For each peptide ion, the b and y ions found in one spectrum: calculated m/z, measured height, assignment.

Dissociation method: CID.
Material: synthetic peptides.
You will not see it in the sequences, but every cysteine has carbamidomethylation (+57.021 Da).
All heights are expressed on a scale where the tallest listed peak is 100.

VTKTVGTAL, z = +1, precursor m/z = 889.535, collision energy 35
(329.218, 7%) (b3), (361.208, 1%) (y4), (430.266, 17%) (b4), (460.277, 5%) (y5), (529.334, 26%) (b5), (561.324, 11%) (y6), (586.356, 13%) (b6), (687.404, 43%) (b7), (689.419, 18%) (y7), (758.441, 100%) (b8)
(790.467, 3%) (y8)

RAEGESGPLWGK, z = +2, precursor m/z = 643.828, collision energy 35
(204.134, 14%) (y2), (228.146, 3%) (b2), (329.190, 2%) (y6++), (344.156, 1%) (b7++), (357.188, 8%) (b3), (390.214, 41%) (y3), (392.683, 5%) (b8++), (414.210, 1%) (b4), (449.225, 1%) (b9++), (503.298, 2%) (y4)
(530.259, 1%) (y10++), (542.265, 12%) (b10++), (543.252, 18%) (b5), (570.775, 8%) (b11++), (600.350, 9%) (y5), (630.284, 7%) (b6), (657.372, 5%) (y6), (687.306, 16%) (b7), (744.404, 16%) (y7), (784.358, 3%) (b8)
(873.446, 1%) (y8), (897.442, 100%) (b9), (930.468, 10%) (y9), (1059.510, 1%) (y10), (1083.522, 62%) (b10), (1130.548, 2%) (y11), (1140.543, 22%) (b11)

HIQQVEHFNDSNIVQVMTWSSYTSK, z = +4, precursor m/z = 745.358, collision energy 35
(234.145, 3%) (y2), (251.150, 2%) (b2), (254.137, 1%) (b4++), (293.148, 1%) (y5++), (335.193, 10%) (y3), (340.507, 1%) (b8+++), (368.193, 1%) (b6++), (378.521, 1%) (b9+++), (379.209, 1%) (b3), (429.703, 2%) (y7++)
(480.227, 9%) (y8++), (498.256, 23%) (y4), (507.267, 3%) (b4), (510.257, 5%) (b8++), (521.583, 12%) (b13+++), (545.747, 10%) (y9++), (554.606, 44%) (b14+++), (567.278, 5%) (b9++), (585.288, 40%) (y5), (595.282, 5%) (y10++)
(597.292, 25%) (b15+++), (606.336, 6%) (b5), (624.791, 15%) (b10++), (659.311, 16%) (y11++), (668.307, 15%) (b11++), (672.320, 43%) (y6), (707.678, 72%) (b18+++), (725.329, 35%) (b12++), (735.378, 10%) (b6), (781.871, 100%) (b13++)
(791.699, 4%) (y20+++), (822.409, 39%) (y14++), (824.721, 8%) (y21+++), (827.725, 11%) (b21+++), (831.405, 45%) (b14++), (858.399, 46%) (y7), (865.925, 6%) (y15++), (872.437, 5%) (b7), (882.080, 24%) (b22+++), (895.434, 74%) (b15++)
(910.094, 18%) (y23+++), (915.762, 7%) (b23+++), (923.438, 4%) (y16++), (944.969, 63%) (b16++), (947.789, 3%) (y24+++), (959.447, 37%) (y8), (980.459, 3%) (y17++), (1010.489, 25%) (b17++), (1019.506, 4%) (b8), (1061.013, 9%) (b18++)
(1090.487, 26%) (y9), (1133.549, 5%) (b9), (1187.044, 2%) (y20++), (1189.556, 9%) (y10), (1236.579, 1%) (y21++), (1241.084, 1%) (b21++), (1248.576, 2%) (b10), (1300.608, 7%) (y22++), (1317.614, 9%) (y11), (1643.810, 1%) (y14)
(1661.803, 1%) (b14)

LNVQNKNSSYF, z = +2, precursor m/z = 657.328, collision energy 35
(228.134, 26%) (b2), (327.203, 21%) (b3), (329.150, 43%) (y2), (349.203, 1%) (b6++), (373.179, 1%) (y6++), (406.225, 1%) (b7++), (416.182, 7%) (y3), (430.201, 3%) (y7++), (449.741, 4%) (b8++), (455.261, 18%) (b4)
(493.257, 6%) (b9++), (494.230, 9%) (y8++), (503.214, 5%) (y4), (543.764, 41%) (y9++), (569.304, 18%) (b5), (574.788, 100%) (b10++), (600.786, 10%) (y10++), (617.257, 14%) (y5), (697.399, 12%) (b6), (745.352, 19%) (y6)
(811.442, 12%) (b7), (859.394, 38%) (y7), (898.474, 18%) (b8), (985.506, 65%) (b9), (987.453, 28%) (y8), (1086.521, 25%) (y9), (1148.569, 13%) (b10), (1200.564, 1%) (y10)

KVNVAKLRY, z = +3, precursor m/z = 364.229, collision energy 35
(169.595, 1%) (y2++), (171.610, 1%) (b3++), (182.081, 1%) (y1), (221.145, 1%) (b4++), (226.137, 3%) (y3++), (228.171, 1%) (b2), (256.663, 1%) (b5++), (290.184, 5%) (y4++), (320.711, 1%) (b6++), (325.703, 7%) (y5++)
(338.182, 4%) (y2), (342.214, 1%) (b3), (375.237, 3%) (y6++), (377.253, 1%) (b7++), (432.259, 35%) (y7++), (441.282, 3%) (b4), (451.266, 29%) (y3), (481.793, 100%) (y8++), (512.319, 2%) (b5), (579.361, 16%) (y4)
(640.414, 1%) (b6), (650.398, 4%) (y5), (749.467, 1%) (y6), (863.510, 1%) (y7)

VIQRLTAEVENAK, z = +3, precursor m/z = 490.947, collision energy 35
(147.113, 1%) (y1), (166.600, 1%) (y3++), (213.160, 8%) (b2), (218.150, 1%) (y2), (231.121, 1%) (y4++), (249.163, 2%) (b4++), (280.656, 1%) (y5++), (305.705, 1%) (b5++), (332.193, 2%) (y3), (341.218, 1%) (b3)
(345.177, 1%) (y6++), (356.229, 7%) (b6++), (380.695, 3%) (y7++), (391.748, 3%) (b7++), (431.219, 1%) (y8++), (456.269, 7%) (b8++), (461.235, 8%) (y4), (497.319, 1%) (b4), (505.803, 3%) (b9++), (560.304, 9%) (y5)
(565.812, 6%) (y10++), (570.325, 1%) (b10++), (610.404, 2%) (b5), (627.346, 1%) (b11++), (629.841, 100%) (y11++), (662.865, 1%) (b12++), (686.383, 9%) (y12++), (689.346, 8%) (y6), (711.451, 3%) (b6), (760.384, 8%) (y7)
(782.488, 2%) (b7), (861.431, 1%) (y8), (911.531, 1%) (b8), (974.515, 1%) (y9), (1010.599, 1%) (b9)

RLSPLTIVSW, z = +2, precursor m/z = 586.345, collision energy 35
(205.097, 27%) (y1), (270.192, 1%) (b2), (284.184, 1%) (b5++), (292.129, 68%) (y2), (334.708, 1%) (b6++), (357.224, 7%) (b3), (391.198, 25%) (y3), (391.250, 25%) (b7++), (440.784, 23%) (b8++), (484.300, 37%) (b9++)
(504.282, 11%) (y4), (567.361, 6%) (b5), (605.329, 3%) (y5), (668.409, 14%) (b6), (781.493, 43%) (b7), (815.466, 6%) (y7), (880.561, 100%) (b8), (902.498, 1%) (y8), (967.594, 48%) (b9), (1015.582, 1%) (y9)

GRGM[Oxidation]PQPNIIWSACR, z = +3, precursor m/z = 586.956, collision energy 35
(175.119, 5%) (y1), (214.130, 2%) (b2), (247.113, 1%) (y4++), (258.123, 2%) (b5++), (271.151, 2%) (b3), (322.153, 11%) (b6++), (335.150, 3%) (y2), (340.153, 9%) (y5++), (396.695, 7%) (y6++), (406.187, 11%) (y3)
(418.187, 3%) (b4), (427.701, 9%) (b8++), (453.237, 2%) (y7++), (484.243, 58%) (b9++), (493.219, 28%) (y4), (510.258, 4%) (y8++), (515.240, 4%) (b5), (540.785, 100%) (b10++), (558.785, 17%) (y9++), (622.814, 1%) (y10++)
(633.824, 19%) (b11++), (643.298, 12%) (b6), (671.340, 4%) (y11++), (677.340, 15%) (b12++), (679.298, 64%) (y5), (712.859, 4%) (b13++), (744.858, 3%) (y12++), (773.369, 15%) (y13++), (792.382, 57%) (y6), (792.874, 57%) (b14++)
(851.419, 1%) (y14++), (854.394, 2%) (b8), (905.466, 4%) (y7), (967.478, 9%) (b9), (1019.509, 1%) (y8), (1080.562, 5%) (b10), (1116.562, 7%) (y9)